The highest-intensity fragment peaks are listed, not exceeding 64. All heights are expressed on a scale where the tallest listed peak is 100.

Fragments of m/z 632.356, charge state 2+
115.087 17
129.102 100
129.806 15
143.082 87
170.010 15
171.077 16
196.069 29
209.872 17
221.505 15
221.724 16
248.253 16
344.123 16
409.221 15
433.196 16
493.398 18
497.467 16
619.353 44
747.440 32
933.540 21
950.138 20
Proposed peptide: AASTSVKPIFSR
Posterior probability: 90%
PTMs: none; Formula: C56H94N16O17; Cleavages seen: 5 of 11; Observed mass: 1262.697 Da; Specificity: one end was not made by the enzyme
Interpreted peaks:
115.087 17 a(2)+
129.102 100 none
129.806 15 none
143.082 87 b(2)+
170.010 15 none
171.077 16 none
196.069 29 none
209.872 17 none
221.505 15 none
221.724 16 none
248.253 16 none
344.123 16 none
409.221 15 y(3)+
433.196 16 none
493.398 18 none
497.467 16 none
619.353 44 y(5)+
747.440 32 y(6)+
933.540 21 y(8)+
950.138 20 none

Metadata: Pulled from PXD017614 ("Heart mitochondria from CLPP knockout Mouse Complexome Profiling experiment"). The origin of the sample is Mus musculus. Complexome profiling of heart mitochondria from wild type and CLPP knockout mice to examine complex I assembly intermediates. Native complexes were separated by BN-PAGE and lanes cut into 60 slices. Proteins were cut into peptides with trypsin. The instrument was Q Exactive. Note that fragments of known charge are reported as if singly charged.